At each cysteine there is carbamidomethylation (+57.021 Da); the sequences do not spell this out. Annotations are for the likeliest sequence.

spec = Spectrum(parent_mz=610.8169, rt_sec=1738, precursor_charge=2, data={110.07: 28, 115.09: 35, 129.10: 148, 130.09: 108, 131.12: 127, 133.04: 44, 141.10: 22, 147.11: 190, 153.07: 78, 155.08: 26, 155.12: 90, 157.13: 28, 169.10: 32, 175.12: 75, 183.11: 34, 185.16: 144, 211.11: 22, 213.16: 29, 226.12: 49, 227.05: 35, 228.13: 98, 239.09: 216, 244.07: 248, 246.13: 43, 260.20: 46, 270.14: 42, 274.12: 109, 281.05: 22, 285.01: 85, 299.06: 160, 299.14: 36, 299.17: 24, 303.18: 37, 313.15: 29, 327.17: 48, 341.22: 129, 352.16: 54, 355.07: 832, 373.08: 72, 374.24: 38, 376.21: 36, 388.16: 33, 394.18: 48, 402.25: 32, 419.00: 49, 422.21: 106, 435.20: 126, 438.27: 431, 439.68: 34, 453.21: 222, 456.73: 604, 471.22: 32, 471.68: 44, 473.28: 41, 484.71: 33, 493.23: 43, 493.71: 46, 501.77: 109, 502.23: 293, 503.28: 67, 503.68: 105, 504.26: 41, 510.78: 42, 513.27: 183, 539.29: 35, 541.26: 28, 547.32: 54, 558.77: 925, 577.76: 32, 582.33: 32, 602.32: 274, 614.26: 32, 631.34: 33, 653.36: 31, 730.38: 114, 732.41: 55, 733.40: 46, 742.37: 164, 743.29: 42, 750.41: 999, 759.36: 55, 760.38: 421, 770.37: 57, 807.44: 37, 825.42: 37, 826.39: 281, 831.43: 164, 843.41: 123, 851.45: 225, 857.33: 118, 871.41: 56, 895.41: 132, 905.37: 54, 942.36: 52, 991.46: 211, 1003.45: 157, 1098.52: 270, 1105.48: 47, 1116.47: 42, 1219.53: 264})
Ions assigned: 129.10 is y_1-H2O, 130.09 is y_1-NH3, 147.11 is y_1, 226.12 is GPA internal, 270.14 is PAT internal, 299.14 is b_4, 313.15 is SGPA internal, 327.17 is GPAT internal, 341.22 is y_3, 352.16 is b_5-H2O, 438.27 is y_4, 453.21 is b_6-H2O, 471.22 is b_6, 501.77 is y_11-NH3++, 582.33 is y_6, 653.36 is y_7, 732.41 is y_8-H2O, 733.40 is y_8-NH3, 750.41 is y_8, 851.45 is y_9
Peptide call: GSGPATPAGSPPPK (very strong, 99%)
PTMs: none | Chemical formula: C53H85N15O18 | Order not shown by the fragments: G1-P4, G9-S10
Apparently also in the isolation window: INCTQEAVQR [z=2] - 175.12 is y_1, 228.13 is b_2, 303.18 is y_2, 402.25 is y_3, 473.28 is y_4, 730.38 is y_6, 831.43 is y_7, 991.46 is y_8

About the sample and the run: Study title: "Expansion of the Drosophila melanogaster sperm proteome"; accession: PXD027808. The biological source of the sample is Drosophila melanogaster. Sperm in LDS buffer with reducing agent, 1D SDS-PAGE, in-gel trypsin digestion; nano C18 EASY-spray column, 120 min acetonitrile gradient; Q Exactive, data-dependent Top 20 MS/MS. Conditions of this sample: strain: w1118; material: sperm from seminal vesicles; time: 7 days old; medium: cornmeal medium. Digestion: trypsin. MS/MS acquired on Q Exactive.